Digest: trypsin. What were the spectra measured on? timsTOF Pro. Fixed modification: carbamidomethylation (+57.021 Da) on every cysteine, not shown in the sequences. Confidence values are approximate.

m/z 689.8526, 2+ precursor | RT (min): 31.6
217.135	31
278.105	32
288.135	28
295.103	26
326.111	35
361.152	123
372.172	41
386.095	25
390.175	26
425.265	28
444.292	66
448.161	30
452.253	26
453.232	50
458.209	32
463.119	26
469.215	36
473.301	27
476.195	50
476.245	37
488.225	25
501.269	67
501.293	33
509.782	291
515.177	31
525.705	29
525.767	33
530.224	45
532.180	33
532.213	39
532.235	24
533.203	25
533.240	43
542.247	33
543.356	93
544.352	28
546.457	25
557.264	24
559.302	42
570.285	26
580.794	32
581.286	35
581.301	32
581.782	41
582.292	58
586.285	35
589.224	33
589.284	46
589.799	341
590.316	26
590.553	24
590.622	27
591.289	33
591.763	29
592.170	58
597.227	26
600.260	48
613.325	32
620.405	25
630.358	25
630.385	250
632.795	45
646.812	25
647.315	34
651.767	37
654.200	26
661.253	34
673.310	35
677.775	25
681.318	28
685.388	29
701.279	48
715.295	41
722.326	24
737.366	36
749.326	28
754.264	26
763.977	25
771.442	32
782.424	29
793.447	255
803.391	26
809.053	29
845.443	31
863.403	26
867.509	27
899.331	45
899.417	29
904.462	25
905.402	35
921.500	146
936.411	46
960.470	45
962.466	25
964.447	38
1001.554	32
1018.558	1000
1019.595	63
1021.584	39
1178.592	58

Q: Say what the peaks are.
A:
b3 361.152
y4 444.292
y8-H2O 2+ 452.253
b4 458.209
y9-NH3 2+ 501.269
y9 2+ 509.782
y5 543.356
y10-H2O 2+ 580.794
y10-NH3 2+ 581.286
y10-NH3 2+ isotope 581.782
y10 2+ 589.799
y6 630.385
b6 749.326
y7 793.447
y8 921.500
y9 1018.558
y10 1178.592

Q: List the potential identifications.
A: SLCPQYSVAVVR
Est. probability: 99%

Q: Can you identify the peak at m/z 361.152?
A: What appears at m/z 361.152 is b3, namely the first 3 residues (SLC), charge 1+.

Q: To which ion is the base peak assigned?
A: The signal at m/z 1018.558 is annotated y9: the last 9 residues (PQYSVAVVR), charge 1+.

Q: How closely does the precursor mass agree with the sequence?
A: Calculated m/z: 689.8610; error: -12.2 ppm.

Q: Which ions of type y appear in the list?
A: y4, y5, y6, y7, y8, y9 and y10.